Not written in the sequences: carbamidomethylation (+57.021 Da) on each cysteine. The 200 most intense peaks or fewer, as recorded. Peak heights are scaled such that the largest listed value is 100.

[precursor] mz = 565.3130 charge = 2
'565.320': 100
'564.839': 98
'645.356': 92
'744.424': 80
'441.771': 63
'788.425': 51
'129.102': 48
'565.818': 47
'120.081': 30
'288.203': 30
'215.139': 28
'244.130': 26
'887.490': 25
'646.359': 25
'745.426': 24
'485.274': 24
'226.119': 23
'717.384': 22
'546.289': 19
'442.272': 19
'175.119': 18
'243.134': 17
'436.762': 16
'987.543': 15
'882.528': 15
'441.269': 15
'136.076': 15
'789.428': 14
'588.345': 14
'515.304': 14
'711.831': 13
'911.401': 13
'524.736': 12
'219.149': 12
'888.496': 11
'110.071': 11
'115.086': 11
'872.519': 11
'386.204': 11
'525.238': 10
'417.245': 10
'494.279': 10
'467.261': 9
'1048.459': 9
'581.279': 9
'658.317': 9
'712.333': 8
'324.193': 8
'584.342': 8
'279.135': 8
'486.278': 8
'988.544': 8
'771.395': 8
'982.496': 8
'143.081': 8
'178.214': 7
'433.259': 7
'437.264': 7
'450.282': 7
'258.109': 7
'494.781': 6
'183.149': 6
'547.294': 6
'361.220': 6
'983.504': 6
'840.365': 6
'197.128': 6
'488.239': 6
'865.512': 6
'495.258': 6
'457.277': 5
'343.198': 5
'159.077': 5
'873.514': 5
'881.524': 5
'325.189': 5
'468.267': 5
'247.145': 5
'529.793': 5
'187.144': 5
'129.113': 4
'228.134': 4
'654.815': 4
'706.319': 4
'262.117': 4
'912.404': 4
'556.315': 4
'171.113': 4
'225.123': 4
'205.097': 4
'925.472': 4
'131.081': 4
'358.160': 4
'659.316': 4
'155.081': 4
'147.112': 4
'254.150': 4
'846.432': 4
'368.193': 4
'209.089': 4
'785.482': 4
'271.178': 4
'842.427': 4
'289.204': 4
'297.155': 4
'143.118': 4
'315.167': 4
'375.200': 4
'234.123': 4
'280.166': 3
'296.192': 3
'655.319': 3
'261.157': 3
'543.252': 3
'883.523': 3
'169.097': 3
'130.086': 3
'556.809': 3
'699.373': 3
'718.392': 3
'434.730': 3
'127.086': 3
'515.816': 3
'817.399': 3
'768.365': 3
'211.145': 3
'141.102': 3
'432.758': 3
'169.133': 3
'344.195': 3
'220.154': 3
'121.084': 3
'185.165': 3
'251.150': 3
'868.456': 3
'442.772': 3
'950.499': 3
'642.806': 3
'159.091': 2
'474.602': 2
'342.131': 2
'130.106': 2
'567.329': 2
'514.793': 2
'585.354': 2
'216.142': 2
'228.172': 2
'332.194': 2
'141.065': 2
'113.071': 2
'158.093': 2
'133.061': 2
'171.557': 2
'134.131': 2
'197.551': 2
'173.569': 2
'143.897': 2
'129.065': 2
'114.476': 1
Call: AADKVVEEIR
Probability correct: 99%
Modified residues: none
Calculated monoisotopic mass: 1128.6139 Da
Precursor error: -2.2 ppm
Cleavages seen: 9 of 9
Protein match: Peroxisomal multifunctional enzyme type 2 (HSD17B4, P51659)
Precursor neutral mass: 1128.611 Da
Specificity: one end was not made by the enzyme
What each peak is: y1 175.119, y2 288.203, y3 417.245, y4 546.289, y5 645.356, y6 744.424, y7 872.519, y7++ 436.762, y8 987.543, y8++ 494.279, y9++ 529.793, b2 143.081, b3 258.109, b4 386.204, b5 485.274, b6 584.342, b8 842.427, y1-NH3 158.093, y2-NH3 271.178, b4-H2O 368.193, b5-H2O 467.261, a2 115.086, a5 457.277, p-H2O++ 556.315, p-NH3++ 556.809, ADK internal 315.167, DKV internal 343.198, VEE internal 358.160, imm. R 129.113, y2 13C 289.204, y7++ 13C 437.264, b5-H2O 13C 468.267, b5 13C 486.278, y8++ 13C 494.781, y4 13C 547.294, y5 13C 646.359, y6 13C 745.426, y8 13C 988.544

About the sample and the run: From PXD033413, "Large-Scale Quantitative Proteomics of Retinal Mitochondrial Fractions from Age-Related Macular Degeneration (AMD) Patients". The sample under study is from Homo sapiens. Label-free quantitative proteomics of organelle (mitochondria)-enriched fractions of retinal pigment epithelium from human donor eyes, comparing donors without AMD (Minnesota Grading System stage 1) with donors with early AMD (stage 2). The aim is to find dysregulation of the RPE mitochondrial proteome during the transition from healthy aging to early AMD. Sample conditions: material: retinal pigment epithelium, organelle-enriched fraction; clinical group: early AMD (Minnesota Grading System stage 2). The digest was prepared with trypsin. The instrument in this experiment was Orbitrap Fusion Lumos.